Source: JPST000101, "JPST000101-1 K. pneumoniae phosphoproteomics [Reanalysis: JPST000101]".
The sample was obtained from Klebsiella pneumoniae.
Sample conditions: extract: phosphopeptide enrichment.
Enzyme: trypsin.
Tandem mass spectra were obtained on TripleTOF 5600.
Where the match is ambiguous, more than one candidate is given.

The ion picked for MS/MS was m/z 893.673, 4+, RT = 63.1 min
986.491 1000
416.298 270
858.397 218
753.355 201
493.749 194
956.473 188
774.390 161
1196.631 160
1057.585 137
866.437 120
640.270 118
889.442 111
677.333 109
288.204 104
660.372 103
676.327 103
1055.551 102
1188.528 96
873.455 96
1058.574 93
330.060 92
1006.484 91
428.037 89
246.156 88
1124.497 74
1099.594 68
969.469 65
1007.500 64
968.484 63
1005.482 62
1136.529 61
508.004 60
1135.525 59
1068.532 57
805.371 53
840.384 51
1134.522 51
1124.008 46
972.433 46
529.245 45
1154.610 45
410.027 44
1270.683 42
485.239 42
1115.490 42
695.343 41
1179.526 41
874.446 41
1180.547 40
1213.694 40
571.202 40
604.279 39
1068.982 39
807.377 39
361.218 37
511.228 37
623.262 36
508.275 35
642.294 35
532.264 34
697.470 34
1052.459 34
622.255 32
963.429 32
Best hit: HATNSELLC[+305.0682]EAFLHAFTGQPLPNDEDLRK [very low, 35%]
Neutral mass: 3570.663 Da
Labelled peaks:
| m/z | ion |
|---|---|
| 416.298 | y3 |
| 660.372 | y5 |
| 889.442 | y7 |
| 986.491 | y8 |
| 493.749 | y8^2 |
| 1196.631 | y10 |
| 511.228 | b5 |
| 640.270 | b6 |
| 753.355 | b7 |
| 866.437 | b8 |
| 1124.497 | b18^2 |
| 1188.528 | b19^2 |
| 968.484 | y8-18 |
| 969.469 | y8-17 |
| 485.239 | y8-17^2 |
| 622.255 | b6-18 |
| 1115.490 | b18-18^2 |
| 1179.526 | b19-18^2 |
| 571.202 | internal-PNDED |